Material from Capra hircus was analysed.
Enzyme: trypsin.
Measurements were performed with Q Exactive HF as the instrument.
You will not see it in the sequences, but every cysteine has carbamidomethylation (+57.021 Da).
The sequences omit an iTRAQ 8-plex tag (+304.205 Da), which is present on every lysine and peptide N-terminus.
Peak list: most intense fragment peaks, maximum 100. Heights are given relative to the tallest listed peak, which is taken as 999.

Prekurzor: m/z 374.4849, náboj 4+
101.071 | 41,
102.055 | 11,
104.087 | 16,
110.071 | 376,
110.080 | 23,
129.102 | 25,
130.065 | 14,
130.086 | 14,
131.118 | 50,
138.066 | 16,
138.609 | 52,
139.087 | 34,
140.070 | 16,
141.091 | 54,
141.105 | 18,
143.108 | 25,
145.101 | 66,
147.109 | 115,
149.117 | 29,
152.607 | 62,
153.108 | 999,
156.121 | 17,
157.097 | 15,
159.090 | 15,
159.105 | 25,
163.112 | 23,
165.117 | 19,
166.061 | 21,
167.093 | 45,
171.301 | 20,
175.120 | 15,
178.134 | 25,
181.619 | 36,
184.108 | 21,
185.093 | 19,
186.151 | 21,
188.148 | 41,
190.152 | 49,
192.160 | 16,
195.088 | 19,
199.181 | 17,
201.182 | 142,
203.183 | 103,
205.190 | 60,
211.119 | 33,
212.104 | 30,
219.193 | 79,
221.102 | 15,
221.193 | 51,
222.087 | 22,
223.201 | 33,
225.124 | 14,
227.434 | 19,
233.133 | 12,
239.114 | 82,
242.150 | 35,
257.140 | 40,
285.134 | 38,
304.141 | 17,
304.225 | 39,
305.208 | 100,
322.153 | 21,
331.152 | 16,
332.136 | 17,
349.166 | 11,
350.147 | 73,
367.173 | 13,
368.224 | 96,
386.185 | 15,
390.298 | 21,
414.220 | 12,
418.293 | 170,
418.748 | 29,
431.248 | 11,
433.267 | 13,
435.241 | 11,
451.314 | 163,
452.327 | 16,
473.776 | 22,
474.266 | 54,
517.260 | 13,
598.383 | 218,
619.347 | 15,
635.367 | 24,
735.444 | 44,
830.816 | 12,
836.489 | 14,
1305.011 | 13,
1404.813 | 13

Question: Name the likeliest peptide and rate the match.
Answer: LLQTHFK
Chance of being right: 0.98

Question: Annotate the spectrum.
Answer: y(1)+ at 451.31; y(2)+ at 598.38; y(3)+ at 735.44; y(3)++ at 368.22; y(4)+ at 836.49; y(4)++ at 418.75; b(1)+ at 418.29; y(5)-H2O++ at 473.78; y(5)-NH3++ at 474.27; a(1)+ at 390.30; int. QTH at 367.17; imm. Q at 101.07; imm. H at 110.07; whole tag at 305.21

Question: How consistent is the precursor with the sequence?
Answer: The calculated m/z is 374.4868, so the error is -5.0 ppm.

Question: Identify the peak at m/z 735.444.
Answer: Identity of m/z 735.444: y(3)+ - the last 3 residues (HFK), charge 1+.

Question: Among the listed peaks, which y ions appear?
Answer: y1, y2, y3 and y4.